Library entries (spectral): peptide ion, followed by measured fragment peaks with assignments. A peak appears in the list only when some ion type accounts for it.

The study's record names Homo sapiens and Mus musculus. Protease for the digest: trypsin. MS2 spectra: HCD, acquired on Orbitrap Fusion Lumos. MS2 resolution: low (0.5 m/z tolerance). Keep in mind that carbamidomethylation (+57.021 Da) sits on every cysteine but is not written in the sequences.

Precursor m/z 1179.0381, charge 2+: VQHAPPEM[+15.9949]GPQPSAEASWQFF
120.31 29 imm(F)
159.19 40 imm(W)
166.22 32 y1
313.40 27 y2
365.34 100 b3
423.27 71 y3-H2O
424.33 27 y3-H2O M+1
436.50 84 b4
441.43 75 y3
595.15 13 b11 2+
627.36 39 y4
628.18 15 y4 M+1
643.49 17 b12 2+
759.30 22 b7
785.28 19 y6
1023.23 26 b19 2+
1096.97 75 b20 2+
1169.67 61 y10
1188.78 65 b11
Estimated confidence: very strong